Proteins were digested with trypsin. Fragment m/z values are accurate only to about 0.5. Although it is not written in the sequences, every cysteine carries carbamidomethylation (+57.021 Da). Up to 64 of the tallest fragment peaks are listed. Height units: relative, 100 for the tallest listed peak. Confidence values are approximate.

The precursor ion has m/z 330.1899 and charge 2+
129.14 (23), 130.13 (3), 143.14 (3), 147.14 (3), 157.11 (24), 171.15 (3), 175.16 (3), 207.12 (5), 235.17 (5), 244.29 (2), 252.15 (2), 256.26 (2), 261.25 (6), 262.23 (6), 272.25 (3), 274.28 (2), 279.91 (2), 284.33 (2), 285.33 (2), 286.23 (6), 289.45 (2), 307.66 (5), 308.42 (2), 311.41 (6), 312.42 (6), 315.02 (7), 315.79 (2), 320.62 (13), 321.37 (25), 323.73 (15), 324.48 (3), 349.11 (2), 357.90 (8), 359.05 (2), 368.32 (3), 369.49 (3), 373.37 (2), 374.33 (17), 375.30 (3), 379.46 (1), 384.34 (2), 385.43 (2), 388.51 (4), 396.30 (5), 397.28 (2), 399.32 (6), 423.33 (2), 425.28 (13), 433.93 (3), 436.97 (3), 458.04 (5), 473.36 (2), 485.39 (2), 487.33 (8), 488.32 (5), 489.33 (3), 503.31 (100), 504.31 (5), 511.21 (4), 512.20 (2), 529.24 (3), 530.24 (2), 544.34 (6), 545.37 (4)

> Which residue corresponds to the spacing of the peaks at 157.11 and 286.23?
A difference of 129.12 is observed; it matches glutamate (E), residue mass 129.04.

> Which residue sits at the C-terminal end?
Lysine [K].

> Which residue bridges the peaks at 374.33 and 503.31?
They sit 128.98 apart, and that matches glutamate (E) (residue mass 129.04).

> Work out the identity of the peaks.
503.31 [y5], 321.37 [precursor-18^2], 157.11 [b2], 129.14 [a2 or y1-18], 374.33 [y4], 399.32 [b4], 261.25 [y3], 286.23 [b3], 504.31 [y5+i], 375.30 [y4+i], 147.14 [y1]

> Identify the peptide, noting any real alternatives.
GVEIGGK, 90%

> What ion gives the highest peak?
The peak at m/z 503.31 is assigned to y5, which represents the last 5 residues (EIGGK), charge 1+.